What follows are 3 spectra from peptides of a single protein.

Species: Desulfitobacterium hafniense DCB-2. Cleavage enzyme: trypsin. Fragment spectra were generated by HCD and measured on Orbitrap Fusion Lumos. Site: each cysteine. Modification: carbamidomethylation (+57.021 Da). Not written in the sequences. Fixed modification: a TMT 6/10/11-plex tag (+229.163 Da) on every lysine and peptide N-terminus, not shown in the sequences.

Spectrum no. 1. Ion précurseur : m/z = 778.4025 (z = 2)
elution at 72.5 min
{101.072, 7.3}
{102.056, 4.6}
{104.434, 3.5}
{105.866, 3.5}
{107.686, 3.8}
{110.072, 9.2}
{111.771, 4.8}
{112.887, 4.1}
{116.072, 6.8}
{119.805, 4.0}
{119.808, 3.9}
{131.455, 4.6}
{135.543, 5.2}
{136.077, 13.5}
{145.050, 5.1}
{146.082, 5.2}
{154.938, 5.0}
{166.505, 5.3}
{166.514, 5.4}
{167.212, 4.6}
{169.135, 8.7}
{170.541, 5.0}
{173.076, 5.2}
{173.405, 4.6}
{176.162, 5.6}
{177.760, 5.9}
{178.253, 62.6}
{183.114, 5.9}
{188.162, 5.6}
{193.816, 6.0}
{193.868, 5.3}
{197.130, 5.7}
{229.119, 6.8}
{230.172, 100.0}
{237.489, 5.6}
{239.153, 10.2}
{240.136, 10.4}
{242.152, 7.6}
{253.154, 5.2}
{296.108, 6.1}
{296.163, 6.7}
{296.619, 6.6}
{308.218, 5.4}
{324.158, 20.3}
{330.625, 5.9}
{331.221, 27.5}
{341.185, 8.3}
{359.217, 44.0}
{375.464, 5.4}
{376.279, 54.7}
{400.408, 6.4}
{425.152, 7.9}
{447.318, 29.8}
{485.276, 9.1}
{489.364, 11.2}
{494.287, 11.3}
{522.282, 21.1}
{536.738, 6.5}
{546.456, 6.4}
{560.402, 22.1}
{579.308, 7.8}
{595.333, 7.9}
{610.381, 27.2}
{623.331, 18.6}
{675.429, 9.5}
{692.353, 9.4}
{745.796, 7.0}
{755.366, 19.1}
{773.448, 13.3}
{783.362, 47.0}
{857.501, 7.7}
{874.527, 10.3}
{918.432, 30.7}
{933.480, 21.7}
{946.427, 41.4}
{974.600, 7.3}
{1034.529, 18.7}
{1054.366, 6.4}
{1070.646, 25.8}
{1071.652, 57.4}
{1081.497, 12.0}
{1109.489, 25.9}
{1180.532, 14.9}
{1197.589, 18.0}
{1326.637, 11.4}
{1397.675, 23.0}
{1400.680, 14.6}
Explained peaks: y1 376.279, y2 447.318, y3 610.381, y4 773.448, y5 933.480, y6 1034.529, y7 1197.589, b1 359.217, b2 522.282, b3 623.331, b4 783.362, b5 946.427, b6 1109.489, b7 1180.532, a1 331.221, a2 494.287, a3 595.333, a4 755.366, a5 918.432, a6 1081.497, int(YTC) 425.152, immonium E 102.056, immonium Y 136.077, tag ion 230.172
Sequence: EYTCYYAK, near certain

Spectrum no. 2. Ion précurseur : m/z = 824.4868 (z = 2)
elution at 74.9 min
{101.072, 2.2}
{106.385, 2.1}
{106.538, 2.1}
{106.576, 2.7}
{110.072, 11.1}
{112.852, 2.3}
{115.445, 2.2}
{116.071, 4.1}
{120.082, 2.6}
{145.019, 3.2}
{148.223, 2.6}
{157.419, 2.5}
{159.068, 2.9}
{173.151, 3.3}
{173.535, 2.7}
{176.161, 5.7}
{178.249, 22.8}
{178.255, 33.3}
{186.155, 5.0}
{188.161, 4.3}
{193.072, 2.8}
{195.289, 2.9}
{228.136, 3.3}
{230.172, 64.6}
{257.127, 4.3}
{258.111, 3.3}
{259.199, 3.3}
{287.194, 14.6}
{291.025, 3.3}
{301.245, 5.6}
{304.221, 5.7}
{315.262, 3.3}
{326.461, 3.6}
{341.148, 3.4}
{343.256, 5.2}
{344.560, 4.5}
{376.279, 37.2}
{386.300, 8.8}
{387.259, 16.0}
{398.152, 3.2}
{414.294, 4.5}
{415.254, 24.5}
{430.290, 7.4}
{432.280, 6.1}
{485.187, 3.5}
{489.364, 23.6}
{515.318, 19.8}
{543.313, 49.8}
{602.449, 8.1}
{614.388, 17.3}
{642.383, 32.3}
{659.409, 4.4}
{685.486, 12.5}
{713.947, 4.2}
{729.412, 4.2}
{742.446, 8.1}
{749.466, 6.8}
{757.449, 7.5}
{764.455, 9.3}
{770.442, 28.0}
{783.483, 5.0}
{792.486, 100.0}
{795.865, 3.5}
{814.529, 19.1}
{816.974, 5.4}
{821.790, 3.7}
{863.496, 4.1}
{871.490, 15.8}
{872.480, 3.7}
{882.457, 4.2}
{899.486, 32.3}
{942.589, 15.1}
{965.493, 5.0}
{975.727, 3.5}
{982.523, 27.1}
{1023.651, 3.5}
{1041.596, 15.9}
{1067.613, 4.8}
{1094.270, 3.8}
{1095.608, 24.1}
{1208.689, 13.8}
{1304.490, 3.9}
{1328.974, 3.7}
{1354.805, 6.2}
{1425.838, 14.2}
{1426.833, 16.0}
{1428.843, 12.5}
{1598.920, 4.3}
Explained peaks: y1 376.279, y2 489.364, y3 602.449, b1 287.194, b2 415.254, b3 543.313, b4 642.383, b5 770.442, b6 899.486, y4-CH4SO 685.486, y5-CH4SO 814.529, y6-CH4SO 942.589, b6-NH3 882.457, b7-CH4SO 982.523, b8-CH4SO 1095.608, b9-CH4SO 1208.689, a1 259.199, a2 387.259, a3 515.318, a4 614.388, a5 742.446, a6 871.490, prec-CH4SO 2+ 792.486, immonium Q 101.072, tag ion 230.172
Sequence: GQQVQEM[Oxidation]ILK, near certain

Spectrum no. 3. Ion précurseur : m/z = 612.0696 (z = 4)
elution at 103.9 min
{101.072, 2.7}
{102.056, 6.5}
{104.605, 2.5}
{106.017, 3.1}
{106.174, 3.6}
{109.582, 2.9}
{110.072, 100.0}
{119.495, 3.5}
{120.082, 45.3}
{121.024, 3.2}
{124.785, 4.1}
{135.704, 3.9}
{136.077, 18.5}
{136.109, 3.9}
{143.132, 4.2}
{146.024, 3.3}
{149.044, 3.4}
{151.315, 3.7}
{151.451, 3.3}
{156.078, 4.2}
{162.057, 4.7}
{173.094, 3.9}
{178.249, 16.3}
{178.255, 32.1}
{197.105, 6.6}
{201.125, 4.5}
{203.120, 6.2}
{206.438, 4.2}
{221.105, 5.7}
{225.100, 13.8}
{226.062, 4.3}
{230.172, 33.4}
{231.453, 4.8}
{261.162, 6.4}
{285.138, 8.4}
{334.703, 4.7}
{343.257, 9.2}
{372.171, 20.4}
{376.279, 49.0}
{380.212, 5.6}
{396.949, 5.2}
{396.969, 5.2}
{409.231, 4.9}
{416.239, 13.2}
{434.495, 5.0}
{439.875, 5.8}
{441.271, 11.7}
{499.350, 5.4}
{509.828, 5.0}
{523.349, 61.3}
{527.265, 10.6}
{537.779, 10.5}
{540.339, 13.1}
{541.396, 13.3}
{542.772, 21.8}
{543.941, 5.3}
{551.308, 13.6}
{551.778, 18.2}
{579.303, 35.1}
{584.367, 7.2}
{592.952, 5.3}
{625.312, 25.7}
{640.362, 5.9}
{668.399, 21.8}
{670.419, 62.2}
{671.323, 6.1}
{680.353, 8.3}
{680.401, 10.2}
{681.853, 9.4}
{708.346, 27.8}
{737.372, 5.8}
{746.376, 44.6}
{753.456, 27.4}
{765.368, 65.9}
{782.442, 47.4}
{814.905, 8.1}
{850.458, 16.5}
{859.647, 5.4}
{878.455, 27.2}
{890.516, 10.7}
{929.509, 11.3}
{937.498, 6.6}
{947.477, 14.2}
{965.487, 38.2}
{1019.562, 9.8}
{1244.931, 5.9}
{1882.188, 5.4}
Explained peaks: y1 376.279, y2 523.349, y3 670.419, y4 2+ 409.231, b2 416.239, b3 579.303, b4 708.346, b5 765.368, b6 878.455, b7 965.487, b8 2+ 551.778, b9 2+ 625.312, b10 2+ 681.853, b11 2+ 746.376, b12 2+ 814.905, y4-CH4SO 753.456, y5-CH4SO 890.516, y5-NH3 937.498, y6-CH4SO 1019.562, b7-H2O 947.477, b8-H2O 2+ 542.772, b11-H2O 2+ 737.372, a3 551.308, a4 680.353, a6 850.458, int(SH-CO) 197.105, int(IS) 201.125, int(SH) 225.100, int(FI) 261.162, int(HF) 285.138, int(SHF) 372.171, int(HFIE) 527.265, immonium E 102.056, immonium H 110.072, immonium F 120.082, immonium Y 136.077, tag ion 230.172
Sequence: EGYEGISHFIEHM[Oxidation]FFK, near certain

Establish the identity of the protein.
Peptidase M16 domain protein (Dhaf_3667, B8FQZ7).

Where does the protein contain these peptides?
EGYEGISHFIEHMFFK (39-54), EYTCYYAK (82-89), GQQVQEMILK (222-231).

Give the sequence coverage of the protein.
They account for 34 of the protein's 424 residues (8%).